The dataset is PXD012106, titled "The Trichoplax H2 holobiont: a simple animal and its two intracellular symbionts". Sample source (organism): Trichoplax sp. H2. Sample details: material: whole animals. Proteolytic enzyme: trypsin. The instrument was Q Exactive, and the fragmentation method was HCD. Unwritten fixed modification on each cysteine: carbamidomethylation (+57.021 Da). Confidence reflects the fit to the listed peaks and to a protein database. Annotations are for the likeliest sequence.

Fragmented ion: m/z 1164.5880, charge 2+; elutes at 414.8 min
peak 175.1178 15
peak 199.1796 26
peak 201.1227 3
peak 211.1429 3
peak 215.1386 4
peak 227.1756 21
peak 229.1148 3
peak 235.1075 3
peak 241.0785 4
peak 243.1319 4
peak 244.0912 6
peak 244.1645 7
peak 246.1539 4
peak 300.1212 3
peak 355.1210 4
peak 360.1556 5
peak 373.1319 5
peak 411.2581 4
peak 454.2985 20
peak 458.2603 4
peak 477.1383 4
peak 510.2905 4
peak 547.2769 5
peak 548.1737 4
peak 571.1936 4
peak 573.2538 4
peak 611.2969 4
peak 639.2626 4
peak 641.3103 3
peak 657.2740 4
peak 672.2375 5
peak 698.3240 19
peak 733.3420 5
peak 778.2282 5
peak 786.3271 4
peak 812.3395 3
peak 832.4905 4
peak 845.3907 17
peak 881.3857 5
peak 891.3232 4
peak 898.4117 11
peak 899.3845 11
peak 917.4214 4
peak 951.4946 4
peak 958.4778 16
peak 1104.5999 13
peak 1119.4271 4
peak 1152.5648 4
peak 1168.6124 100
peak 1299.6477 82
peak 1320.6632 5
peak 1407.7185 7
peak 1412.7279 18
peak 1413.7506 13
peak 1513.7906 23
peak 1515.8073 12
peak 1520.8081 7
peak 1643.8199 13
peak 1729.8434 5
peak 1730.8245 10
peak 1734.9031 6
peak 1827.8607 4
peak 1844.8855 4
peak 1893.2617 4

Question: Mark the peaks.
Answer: 175.1178 [y1 +R], 611.2969 [y4 +CLY], 698.3240 [y5 +S], 845.3907 [y6 +F], 958.4778 [y7 +L], 1168.6124 [y9 +PI], 1299.6477 [y10 +M], 1412.7279 [y11 +I], 1513.7906 [y12 +T], 1729.8434 [y14 +SE], 227.1756 [b2 +LI], 898.4117 [b8-H2O], 899.3845 [b8-NH3], 199.1796 [a2], 211.1429 [internal-PI], 215.1386 [internal-TI], 235.1075 [internal-FS], 243.1319 [internal-IE], 244.0912 [internal-EN], 355.1210 [internal-EEN-H2O], 373.1319 [internal-EEN]

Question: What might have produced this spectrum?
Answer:
  LIEENSETIMPILFSCLYR - confident, 99%

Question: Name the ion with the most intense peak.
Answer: Peak m/z 1168.6124 -> y9: the last 9 residues (PILFSCLYR), charge 1+.

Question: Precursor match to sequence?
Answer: Since the calculated m/z is 1164.5843, the error works out to +3.1 ppm.